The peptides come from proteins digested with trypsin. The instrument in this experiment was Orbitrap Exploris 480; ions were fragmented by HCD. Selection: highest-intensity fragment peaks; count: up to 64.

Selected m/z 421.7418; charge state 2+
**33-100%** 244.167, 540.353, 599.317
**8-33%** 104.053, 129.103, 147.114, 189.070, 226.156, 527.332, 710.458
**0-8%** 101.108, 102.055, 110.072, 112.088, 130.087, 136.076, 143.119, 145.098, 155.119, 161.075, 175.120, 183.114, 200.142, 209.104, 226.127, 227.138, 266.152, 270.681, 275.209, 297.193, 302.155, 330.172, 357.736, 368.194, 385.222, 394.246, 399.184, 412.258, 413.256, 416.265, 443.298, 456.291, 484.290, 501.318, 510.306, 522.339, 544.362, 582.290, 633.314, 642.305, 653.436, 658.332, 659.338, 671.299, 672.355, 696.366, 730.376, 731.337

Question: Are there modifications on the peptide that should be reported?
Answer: No.

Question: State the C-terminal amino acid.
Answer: The residue is lysine (K).

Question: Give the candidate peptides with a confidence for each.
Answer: RLDVDPK
P(correct): 0.90
Other contenders: nothing close

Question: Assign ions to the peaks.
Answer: 101.108 is K immonium; 112.088 is R-NH3 immonium; 129.103 is y1-H2O; 130.087 is y1-NH3; 147.114 is y1; 226.156 is y2-H2O; 227.138 is y2-NH3; 244.167 is y2; 368.194 is b3-NH3; 385.222 is b3; 484.290 is b4; 582.290 is b5-NH3; 599.317 is b5; 696.366 is b6
Looks chimeric with: MGLPPAKK (2+), giving 189.070 is b2; 275.209 is y2; 302.155 is b3; 443.298 is y4; 540.353 is y5; 653.436 is y6; 710.458 is y7